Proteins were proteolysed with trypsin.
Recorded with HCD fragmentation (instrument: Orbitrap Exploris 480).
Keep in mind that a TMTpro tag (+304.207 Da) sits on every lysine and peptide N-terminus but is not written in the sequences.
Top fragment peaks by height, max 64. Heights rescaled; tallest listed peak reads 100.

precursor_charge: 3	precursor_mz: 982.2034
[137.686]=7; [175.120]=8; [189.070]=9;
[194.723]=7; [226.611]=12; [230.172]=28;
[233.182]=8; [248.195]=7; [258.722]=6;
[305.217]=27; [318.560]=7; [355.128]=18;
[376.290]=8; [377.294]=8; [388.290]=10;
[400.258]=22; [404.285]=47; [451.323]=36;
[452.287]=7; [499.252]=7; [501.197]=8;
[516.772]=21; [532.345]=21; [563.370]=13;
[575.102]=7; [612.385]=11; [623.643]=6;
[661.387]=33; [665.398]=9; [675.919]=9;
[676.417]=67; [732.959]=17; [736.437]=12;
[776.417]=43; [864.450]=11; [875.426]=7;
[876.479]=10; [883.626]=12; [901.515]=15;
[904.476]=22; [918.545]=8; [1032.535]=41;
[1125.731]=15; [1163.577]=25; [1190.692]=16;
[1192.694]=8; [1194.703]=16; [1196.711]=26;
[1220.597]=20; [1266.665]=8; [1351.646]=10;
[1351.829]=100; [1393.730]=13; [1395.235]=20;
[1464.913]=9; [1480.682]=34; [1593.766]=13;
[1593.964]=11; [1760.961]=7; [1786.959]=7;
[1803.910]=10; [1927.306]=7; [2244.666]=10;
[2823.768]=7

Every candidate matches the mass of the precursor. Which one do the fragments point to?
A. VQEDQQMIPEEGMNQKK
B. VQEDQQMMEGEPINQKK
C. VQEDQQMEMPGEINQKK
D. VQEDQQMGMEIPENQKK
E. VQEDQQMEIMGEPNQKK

The answer is D. The matched b and y ions number 11 for A, 14 for B, 11 for C, 20 for D and 14 for E.

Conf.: very strong
Ion assignments:
1351.829 → y6
676.417 → y6 2+
404.285 → b1
776.417 → b4
1032.535 → b6
451.323 → y1
1480.682 → b10
661.387 → b3
305.217 → whole tag
1163.577 → b7
904.476 → b5
532.345 → b2
1220.597 → b8
732.959 → y7 2+
901.515 → internal-PENQK
1125.731 → y4
1593.766 → b11
563.370 → y4 2+
883.626 → y2
1593.964 → y8
1351.646 → b9
876.479 → a5
189.070 → internal-MG
1464.913 → y7
376.290 → a1
501.197 → internal-QEDQ